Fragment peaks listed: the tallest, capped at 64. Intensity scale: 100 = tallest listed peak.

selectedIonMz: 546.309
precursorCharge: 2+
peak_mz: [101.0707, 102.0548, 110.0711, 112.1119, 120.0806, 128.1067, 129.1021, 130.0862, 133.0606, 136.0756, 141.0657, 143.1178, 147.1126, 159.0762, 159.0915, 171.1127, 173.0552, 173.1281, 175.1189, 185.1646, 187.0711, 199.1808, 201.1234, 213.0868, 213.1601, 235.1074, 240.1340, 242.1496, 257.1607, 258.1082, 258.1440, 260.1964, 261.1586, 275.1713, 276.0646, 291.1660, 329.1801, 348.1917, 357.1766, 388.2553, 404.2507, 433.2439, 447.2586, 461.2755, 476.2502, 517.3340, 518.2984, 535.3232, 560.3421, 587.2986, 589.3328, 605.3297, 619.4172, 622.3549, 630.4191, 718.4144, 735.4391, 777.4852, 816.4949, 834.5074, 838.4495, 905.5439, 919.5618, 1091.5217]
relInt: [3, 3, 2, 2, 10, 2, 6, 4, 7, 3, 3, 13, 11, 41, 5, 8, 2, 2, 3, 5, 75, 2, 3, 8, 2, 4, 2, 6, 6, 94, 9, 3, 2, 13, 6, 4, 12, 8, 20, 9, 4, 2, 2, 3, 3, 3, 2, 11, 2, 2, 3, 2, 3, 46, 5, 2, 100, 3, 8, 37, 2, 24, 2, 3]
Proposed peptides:
1) DAAVISFLQK (prob. 0.99)
Formula: C50H82N12O15
Calculated monoisotopic mass: 1090.6023 Da
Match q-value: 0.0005
Observed mass: 1090.603 Da
Explained peaks:
- 735.4391: y6+
- 258.1082: b3+
- 187.0711: b2+
- 622.3549: y5+
- 159.0762: a2+
- 834.5074: y7+
- 905.5439: y8+
- 357.1766: b4+
- 143.1178: int(AV-CO)
- 275.1713: y2+
- 329.1801: a4+
- 535.3232: y4+
- 147.1126: y1+
- 120.0806: F immonium
- 388.2553: y3+
- 258.1440: y2-NH3+
- 348.1917: int(ISF)
- 171.1127: int(AV)
- 816.4949: y7-H2O+
- 129.1021: y1-H2O+
- 242.1496: int(LQ)
- 257.1607: y2-H2O+
- 185.1646: int(VI-CO)
- 130.0862: y1-NH3+
- 235.1074: int(SF)
- 461.2755: int(ISFL)
- 101.0707: Q immonium
- 201.1234: int(IS)
- 476.2502: int(SFLQ)
- 173.1281: int(IS-CO)
- 718.4144: y6-NH3+
- 261.1586: int(FL)
- 213.1601: int(VI)
- 518.2984: y4-NH3+
- 447.2586: int(VISF)
- 605.3297: y5-NH3+

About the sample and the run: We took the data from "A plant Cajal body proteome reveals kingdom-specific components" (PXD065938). Sample from Nicotiana benthamiana. The protease used was trypsin. Fragment peaks have been charge-reduced to 1+ wherever their charge could be determined.